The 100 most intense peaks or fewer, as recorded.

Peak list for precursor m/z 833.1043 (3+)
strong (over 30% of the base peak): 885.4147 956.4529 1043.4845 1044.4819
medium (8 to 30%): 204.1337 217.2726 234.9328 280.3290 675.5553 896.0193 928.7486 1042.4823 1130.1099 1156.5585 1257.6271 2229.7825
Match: KVGGKEEITQVATISAN[Deamidated]SDHNIGK
Chance of being right: 0.40
Lower-ranked matches: KVGGKEEITQVATISANSDHN[Deamidated]IGK (confidence 0.40)
Positional isomers that this scan does not fully resolve.
Source protein: Chaperonin GroEL (groEL, P42383)
Protein positions: 136-159
Neutral mass: 2496.291 Da
Ion assignments under the best match: 204.1337 (y2), 885.4147 (y8), 956.4529 (y9), 1043.4845 (y10), 1044.4819 (y10 isotope), 1156.5585 (y11), 1257.6271 (y12)

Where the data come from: Sample conditions: organism: Helicobacter pylori. The digest was prepared with trypsin.